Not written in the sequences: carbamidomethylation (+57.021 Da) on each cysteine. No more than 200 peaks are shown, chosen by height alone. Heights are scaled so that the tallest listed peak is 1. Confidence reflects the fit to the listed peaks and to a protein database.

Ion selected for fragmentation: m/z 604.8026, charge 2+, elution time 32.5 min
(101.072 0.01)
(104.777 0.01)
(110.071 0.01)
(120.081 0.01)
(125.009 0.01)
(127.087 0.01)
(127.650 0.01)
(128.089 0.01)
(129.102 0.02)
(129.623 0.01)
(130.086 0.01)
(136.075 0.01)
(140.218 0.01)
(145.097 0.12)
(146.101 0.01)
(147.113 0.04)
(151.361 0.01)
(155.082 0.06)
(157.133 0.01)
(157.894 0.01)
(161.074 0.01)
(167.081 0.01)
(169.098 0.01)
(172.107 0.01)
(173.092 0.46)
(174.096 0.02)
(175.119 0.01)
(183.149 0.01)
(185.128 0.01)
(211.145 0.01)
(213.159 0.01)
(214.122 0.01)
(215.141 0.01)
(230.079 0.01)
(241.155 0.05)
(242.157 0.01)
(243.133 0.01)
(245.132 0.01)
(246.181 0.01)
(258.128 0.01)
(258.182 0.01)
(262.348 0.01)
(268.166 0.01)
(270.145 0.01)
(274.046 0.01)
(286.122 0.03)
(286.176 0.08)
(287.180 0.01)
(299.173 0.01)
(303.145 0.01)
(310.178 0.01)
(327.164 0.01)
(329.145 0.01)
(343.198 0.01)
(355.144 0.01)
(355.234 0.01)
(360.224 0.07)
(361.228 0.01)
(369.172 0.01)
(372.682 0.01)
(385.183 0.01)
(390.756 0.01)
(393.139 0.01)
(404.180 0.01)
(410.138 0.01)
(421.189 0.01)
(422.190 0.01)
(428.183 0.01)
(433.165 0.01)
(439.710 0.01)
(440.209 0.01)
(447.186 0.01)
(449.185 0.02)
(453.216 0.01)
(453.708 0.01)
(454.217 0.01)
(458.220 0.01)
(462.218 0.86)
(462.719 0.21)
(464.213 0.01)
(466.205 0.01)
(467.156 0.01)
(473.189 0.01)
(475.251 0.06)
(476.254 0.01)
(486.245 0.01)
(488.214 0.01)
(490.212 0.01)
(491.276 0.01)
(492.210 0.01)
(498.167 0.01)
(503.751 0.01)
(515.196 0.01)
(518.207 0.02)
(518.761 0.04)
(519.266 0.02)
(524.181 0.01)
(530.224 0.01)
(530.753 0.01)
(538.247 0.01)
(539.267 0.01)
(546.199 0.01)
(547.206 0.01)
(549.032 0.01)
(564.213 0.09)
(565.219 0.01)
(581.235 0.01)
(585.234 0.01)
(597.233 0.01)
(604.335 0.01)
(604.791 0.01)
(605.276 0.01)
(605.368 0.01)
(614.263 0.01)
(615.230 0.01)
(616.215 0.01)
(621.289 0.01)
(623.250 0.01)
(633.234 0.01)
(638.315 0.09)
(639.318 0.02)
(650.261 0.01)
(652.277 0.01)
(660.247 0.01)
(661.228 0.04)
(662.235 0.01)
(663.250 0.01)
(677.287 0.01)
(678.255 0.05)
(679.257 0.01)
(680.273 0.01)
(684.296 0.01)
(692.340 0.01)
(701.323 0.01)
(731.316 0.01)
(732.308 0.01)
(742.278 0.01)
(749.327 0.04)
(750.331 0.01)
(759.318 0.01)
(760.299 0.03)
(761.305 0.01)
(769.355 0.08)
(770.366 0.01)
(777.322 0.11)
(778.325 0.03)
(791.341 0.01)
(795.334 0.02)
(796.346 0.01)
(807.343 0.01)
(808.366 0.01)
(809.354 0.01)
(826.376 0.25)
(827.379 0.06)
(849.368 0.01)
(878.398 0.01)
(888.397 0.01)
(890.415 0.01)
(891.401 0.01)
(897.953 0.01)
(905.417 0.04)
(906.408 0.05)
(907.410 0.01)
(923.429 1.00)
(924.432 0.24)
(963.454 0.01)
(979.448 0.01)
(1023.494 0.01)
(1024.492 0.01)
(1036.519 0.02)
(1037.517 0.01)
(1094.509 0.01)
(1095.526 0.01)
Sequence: TAIPGMYDNVK (secure, 99%)
Chemical formula: C53H85N13O17S | Calculated mass: 1207.5907 Da | Precursor error: -0.1 ppm | Share of listed intensity explained: 85% | Backbone bonds with an ion: 9 of 10 | Measured neutral mass: 1207.591 Da | Order not fixed by the main ion series: T1-A2
What each peak is: y1-H2O+ (129.102), y1-NH3+ (130.086), immonium Y (136.075), a2+ (145.097), a2+ iso1 (146.101), y1+ (147.113), b2-H2O+ (155.082), AI-CO internal (157.133), b2+ (173.092), b2+ iso1 (174.096), IP-CO internal (183.149), AI internal (185.128), IP internal (211.145), DN internal (230.079), y2+ (246.181), a3+ (258.182), b3-H2O+ (268.166), PGM internal (286.122), b3+ (286.176), b3+ iso1 (287.180), DNV internal (329.145), y3-NH3+ (343.198), y3+ (360.224), y3+ iso1 (361.228), y6++ (385.183), YDN internal (393.139), MYD internal (410.138), PGMY internal (449.185), y8-H2O++ (453.216), y8-NH3++ (453.708), y4-NH3+ (458.220), y8++ (462.218), y8++ iso1 (462.719), y4+ (475.251), y4+ iso1 (476.254), YDNV internal (492.210), y9++ (518.761), y9++ iso1 (519.266), MYDN internal (524.181), PGMYD internal (564.213), PGMYD internal iso1 (565.219), y5-NH3+ (621.289), y5+ (638.315), y5+ iso1 (639.318), PGMYDN internal (678.255), PGMYDN internal iso1 (679.257), y6+ (769.355), y7-H2O+ (808.366), y7-NH3+ (809.354), y7+ (826.376), y7+ iso1 (827.379), y8-H2O+ (905.417), y8-NH3+ (906.408), y8-NH3+ iso1 (907.410), y8+ (923.429), y8+ iso1 (924.432), y9+ (1036.519), y9+ iso1 (1037.517)

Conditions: Experimental condition: run type: standard. Peptide fragmentation: HCD. Origin: chemical peptide synthesis.